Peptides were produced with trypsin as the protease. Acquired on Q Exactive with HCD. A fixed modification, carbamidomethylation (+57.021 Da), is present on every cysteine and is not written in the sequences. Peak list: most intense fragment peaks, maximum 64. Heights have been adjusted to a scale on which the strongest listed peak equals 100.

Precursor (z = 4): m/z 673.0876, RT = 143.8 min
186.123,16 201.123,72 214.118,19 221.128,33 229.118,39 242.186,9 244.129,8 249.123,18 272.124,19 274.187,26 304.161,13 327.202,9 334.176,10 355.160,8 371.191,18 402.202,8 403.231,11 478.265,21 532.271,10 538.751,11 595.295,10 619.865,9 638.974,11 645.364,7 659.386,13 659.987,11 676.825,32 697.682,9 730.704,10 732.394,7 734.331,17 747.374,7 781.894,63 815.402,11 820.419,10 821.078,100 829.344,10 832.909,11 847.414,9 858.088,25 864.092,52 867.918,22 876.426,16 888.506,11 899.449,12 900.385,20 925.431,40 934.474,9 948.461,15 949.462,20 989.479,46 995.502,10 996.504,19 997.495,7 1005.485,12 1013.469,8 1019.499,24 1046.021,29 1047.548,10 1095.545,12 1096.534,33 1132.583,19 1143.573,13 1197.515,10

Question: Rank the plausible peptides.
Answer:
1. VEN(+0.98)GVVIKDGDPIYLSADREDEVR (strong)

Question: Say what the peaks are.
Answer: 274.187 -> y_2 +VR, 403.231 -> y_3 +E, 402.202 -> y_6++ +RED, 538.751 -> y_9++ +SAD, 595.295 -> y_10++ +L, 676.825 -> y_11++ +Y, 781.894 -> y_13++ +PI, 867.918 -> y_15++ +GD, 925.431 -> y_16++ +D, 659.987 -> y_17+++ +K, 1046.021 -> y_18++ +I, 697.682 -> y_18+++, 1095.545 -> y_19++ +V, 730.704 -> y_19+++, 821.078 -> y_22+++ +N(+0.98)GV, 864.092 -> y_23+++ +E, 229.118 -> b_2 +VE, 995.502 -> b_10-NH3, 201.123 -> a_2, 242.186 -> int IK, 244.129 -> int KD, 272.124 -> int N(+0.98)GV, 371.191 -> int N(+0.98)GVV, 645.364 -> int PIYLSA

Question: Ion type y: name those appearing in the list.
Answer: y2, y3, y6, y9, y10, y11, y13, y15, y16, y17, y18, y19, y22 and y23.

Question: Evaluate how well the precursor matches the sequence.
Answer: Theoretical m/z = 673.0883, thus error = -1.1 ppm.